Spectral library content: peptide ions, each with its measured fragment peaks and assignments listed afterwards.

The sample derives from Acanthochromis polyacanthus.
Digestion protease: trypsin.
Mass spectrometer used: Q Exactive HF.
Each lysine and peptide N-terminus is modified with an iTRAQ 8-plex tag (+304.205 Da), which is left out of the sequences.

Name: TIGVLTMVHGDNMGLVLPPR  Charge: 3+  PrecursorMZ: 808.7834
(101.071,121)
(104.053,162) "M immonium"
(110.071,1000) "H immonium"
(136.075,173)
(139.086,175)
(141.092,88)
(141.103,172)
(143.099,304)
(145.110,228)
(147.108,256)
(149.117,165)
(157.097,111) "GV internal"
(159.104,55)
(160.088,207)
(161.111,274)
(162.095,143)
(163.098,166)
(165.118,115)
(166.101,186)
(175.119,317) "y1"
(183.149,44)
(187.090,94)
(188.109,41)
(197.128,102)
(201.183,802)
(203.183,148)
(205.190,325)
(219.193,570)
(221.193,49)
(223.201,191)
(255.146,41) "y2-NH3"
(257.093,102)
(259.092,51)
(272.169,48) "y2"
(305.208,260)
(323.220,96)
(352.198,171) "y3-NH3"
(362.231,57)
(369.224,438) "y3"
(376.246,57) "y7++"
(388.244,95)
(404.280,104)
(406.257,145) "b1"
(418.292,149)
(451.316,474)
(482.307,107) "y4"
(519.340,91) "b2"
(576.366,183) "b3"
(581.376,57) "y5"
(653.346,45) "y12++"
(675.434,252) "b4"
(751.477,144) "y7"
(788.517,137) "b5"
(871.549,122) "b6-H2O"
(882.520,46) "y8"
(889.561,155) "b6"
(996.575,165) "y9"
(1002.587,132) "b7-H2O"
(1020.596,112) "b7"
(1111.588,108) "y10"
(1119.671,117) "b8"
(1168.615,447) "y11"
(1305.674,224) "y12"
(1313.681,41)
Confidence: 99%

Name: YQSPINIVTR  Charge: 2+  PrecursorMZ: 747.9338
(101.071,63) "Q immonium"
(110.072,92)
(112.087,58) "R-NH3 immonium"
(136.076,64) "Y immonium"
(139.087,211)
(141.093,87)
(141.103,226)
(143.100,379)
(145.110,348)
(147.108,306)
(149.116,174)
(157.097,73)
(158.093,66) "y1-NH3"
(159.104,81)
(160.088,163)
(161.110,281)
(162.094,131)
(163.098,165)
(165.118,114)
(166.102,129)
(175.119,656) "y1"
(201.183,1000)
(203.121,99)
(203.184,169)
(205.190,267)
(219.194,562)
(221.195,96)
(223.201,170)
(257.093,69)
(259.092,62)
(259.139,64) "y2-NH3"
(276.166,78) "y2"
(305.210,293) "whole tag"
(322.236,60)
(325.188,89) "PIN internal"
(352.198,186)
(369.224,123)
(375.238,74) "y3"
(404.280,101)
(418.296,201)
(434.252,119)
(440.279,163) "a1"
(451.316,275)
(468.274,387) "b1"
(482.309,490)
(483.312,601)
(505.308,102)
(538.352,98)
(596.334,168) "b2"
(634.370,60)
(683.366,123) "b3"
(812.499,273) "y7"
(899.531,275) "y8"
(991.507,91)
(1007.546,93) "b6"
(1010.568,83) "y9-NH3"
(1027.592,313) "y9"
(1076.580,120)
(1189.637,246)
(1190.651,949)
(1275.651,56)
(1276.671,142)
(1350.758,156)
(1354.760,100)
Confidence: 99%

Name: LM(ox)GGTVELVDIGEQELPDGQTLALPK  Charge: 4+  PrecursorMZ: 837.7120
(101.071,36) "Q immonium"
(102.055,44) "E immonium"
(139.087,31)
(141.103,39)
(143.100,57)
(145.110,52)
(147.108,51)
(149.117,33)
(161.111,29)
(187.072,49) "GE internal"
(201.123,42) "TV internal"
(201.183,130)
(205.190,54)
(213.087,59) "PD internal"
(215.139,40) "TL internal"
(219.194,164)
(221.194,31)
(223.201,53)
(229.118,65) "VE internal"
(240.098,52) "EQ-H2O internal"
(258.108,100) "EQ internal"
(270.107,40) "PDG internal"
(274.688,102) "y2++"
(286.176,27) "TLA internal"
(287.135,64) "GQT internal"
(305.210,60) "whole tag"
(315.130,46) "GEQ internal"
(328.186,61) "LVD internal"
(371.193,34) "QEL internal"
(398.167,153) "PDGQ internal"
(418.294,83) "b1"
(431.242,48)
(444.171,60) "GEQE internal"
(451.316,204) "y1"
(457.229,28) "ELVD internal"
(481.204,86)
(499.212,41) "PDGQT internal"
(504.770,73)
(547.369,55)
(548.369,1000) "y2"
(557.256,32)
(561.312,46)
(565.331,48) "b2"
(594.290,43)
(612.297,41) "PDGQTL internal"
(661.453,114) "y3"
(665.325,34)
(672.283,28)
(683.336,50)
(732.492,131) "y4"
(762.408,44) "b5-H2O"
(780.421,75) "b5"
(796.419,31)
(845.577,34) "y5"
(879.492,94) "b6"
(944.538,26) "b7-CH4SO"
(946.633,27) "y6"
(1008.533,266) "b7"
(1121.617,121) "b8"
(1220.684,68) "b9"
(1271.709,33) "b10-CH4SO"
(1335.712,116) "b10"
(1343.787,34) "y10"
(1448.813,32) "b11"
Confidence: 99%

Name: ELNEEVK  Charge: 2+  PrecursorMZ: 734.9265
(139.087,126)
(141.091,63)
(141.104,124)
(143.100,258)
(145.110,283)
(147.108,155)
(149.116,186)
(157.098,49)
(159.104,36)
(160.088,43)
(161.111,117)
(162.095,36)
(163.098,65)
(165.118,60)
(184.097,31)
(188.110,79)
(188.150,38)
(201.183,1000)
(203.184,174)
(205.190,372)
(219.194,601)
(221.194,89)
(223.200,213)
(251.142,52)
(305.210,146) "whole tag"
(389.252,42)
(406.259,77) "a1"
(427.291,60)
(433.255,32)
(434.253,537) "b1"
(451.316,337) "y1"
(473.295,48)
(519.339,42) "a2"
(547.337,148) "b2"
(550.388,93) "y2"
(661.380,134) "b3"
(679.425,61) "y3"
(790.428,116) "b4"
(808.468,38) "y4"
(919.467,177) "b5"
(922.513,73) "y5"
(966.425,41)
(1018.532,117) "b6"
(1020.458,33)
(1035.595,104) "y6"
(1038.452,48)
(1065.489,45)
(1146.621,62)
(1147.626,71)
(1148.554,78)
(1163.632,57)
(1164.640,401)
(1166.557,369)
(1246.628,40)
(1250.654,89)
(1252.588,77)
(1306.714,38)
(1308.669,36)
(1320.702,36)
(1322.669,64)
(1324.732,63)
(1326.658,88)
(1328.711,34)
(1330.673,32)
Confidence: 99%

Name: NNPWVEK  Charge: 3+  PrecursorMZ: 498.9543
(125.071,63)
(129.102,19)
(130.065,241)
(136.077,13)
(139.087,76)
(141.092,19)
(141.103,53)
(143.100,83)
(145.110,85)
(147.108,79)
(149.116,58)
(157.097,15)
(159.092,128) "W immonium"
(161.110,19)
(163.099,21)
(165.117,15)
(167.082,14)
(175.120,13)
(187.086,13)
(201.123,20)
(201.183,285)
(203.184,55)
(205.190,82)
(215.121,20)
(219.193,242)
(221.194,47)
(223.200,89)
(233.134,14)
(256.144,158) "PW-CO internal"
(258.147,18)
(284.139,176) "PW internal"
(305.209,56) "whole tag"
(344.165,24)
(418.262,17)
(419.253,243) "b1"
(436.280,18)
(451.316,246) "y1"
(488.277,66)
(505.301,70) "a2"
(516.268,61) "b2-NH3"
(532.296,54)
(533.296,1000) "b2"
(562.352,77) "y2-H2O"
(579.357,16)
(580.359,277) "y2"
(630.348,53) "b3"
(679.426,213) "y3"
(786.427,14)
(788.430,20) "a4"
(799.398,16) "b4-NH3"
(816.428,68) "b4"
Confidence: 99%